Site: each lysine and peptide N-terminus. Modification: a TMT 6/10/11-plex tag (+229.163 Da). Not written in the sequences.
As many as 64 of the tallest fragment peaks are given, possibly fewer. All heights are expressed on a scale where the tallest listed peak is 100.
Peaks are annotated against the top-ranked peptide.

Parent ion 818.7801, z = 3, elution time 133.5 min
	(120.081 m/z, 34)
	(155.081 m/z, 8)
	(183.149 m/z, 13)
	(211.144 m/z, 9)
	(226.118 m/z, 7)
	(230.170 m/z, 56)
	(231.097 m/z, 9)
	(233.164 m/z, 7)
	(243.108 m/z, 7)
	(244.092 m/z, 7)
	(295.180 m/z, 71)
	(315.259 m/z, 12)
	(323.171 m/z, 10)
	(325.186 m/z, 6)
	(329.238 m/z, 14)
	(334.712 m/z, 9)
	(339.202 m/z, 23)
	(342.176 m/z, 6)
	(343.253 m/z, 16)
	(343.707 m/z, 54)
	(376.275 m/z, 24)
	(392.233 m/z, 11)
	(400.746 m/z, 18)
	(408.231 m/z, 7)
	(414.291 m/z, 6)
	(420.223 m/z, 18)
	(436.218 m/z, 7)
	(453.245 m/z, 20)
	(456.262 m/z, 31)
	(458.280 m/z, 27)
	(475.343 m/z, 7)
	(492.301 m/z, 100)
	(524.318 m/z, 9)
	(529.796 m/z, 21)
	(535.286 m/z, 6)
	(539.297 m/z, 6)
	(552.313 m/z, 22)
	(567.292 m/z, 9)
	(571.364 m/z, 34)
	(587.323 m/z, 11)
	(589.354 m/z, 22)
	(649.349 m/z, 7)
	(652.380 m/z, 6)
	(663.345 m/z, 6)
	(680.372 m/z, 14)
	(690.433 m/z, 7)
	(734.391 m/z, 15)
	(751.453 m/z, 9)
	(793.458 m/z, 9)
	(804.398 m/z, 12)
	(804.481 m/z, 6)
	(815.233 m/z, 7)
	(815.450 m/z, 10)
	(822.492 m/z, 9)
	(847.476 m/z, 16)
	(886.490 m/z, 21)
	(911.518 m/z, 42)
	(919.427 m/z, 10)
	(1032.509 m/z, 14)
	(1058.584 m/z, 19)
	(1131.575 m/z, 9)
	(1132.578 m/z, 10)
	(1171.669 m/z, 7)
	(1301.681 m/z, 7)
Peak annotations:
* 804.398 = y(6)
* 919.427 = y(7) +D
* 1032.509 = y(8) +L
* 1131.575 = y(9) +V
* 1301.681 = y(11) +GL
* 343.253 = b(1) +L
* 458.280 = b(2) +D
* 571.364 = b(3) +L
* 815.450 = b(5) +PM[Oxidation]
* 886.490 = b(6) +A
* 751.453 = b(5)-CH4SO
* 822.492 = b(6)-CH4SO
* 315.259 = a(1)
* 230.170 = whole tag
* 1132.578 = y(9) 13C
Rank 1: LDLPM[Oxidation]APGLGLVLDTVHYER (prob. 0.99)
Elemental formula: C108[13C]4H181N26[15N]O32S; Precursor mass error: -0.3 ppm; Matched intensity: 24%

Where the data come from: Sample: Drosophila melanogaster. Experimental condition: run type: fraction series; strain: w1118; material: thorax (skeletal muscle), male; mixed conditions: age 1 week and 8 weeks; fraction: 6. The proteins had been digested by trypsin. Fragmentation by HCD; spectra measured on Orbitrap Fusion.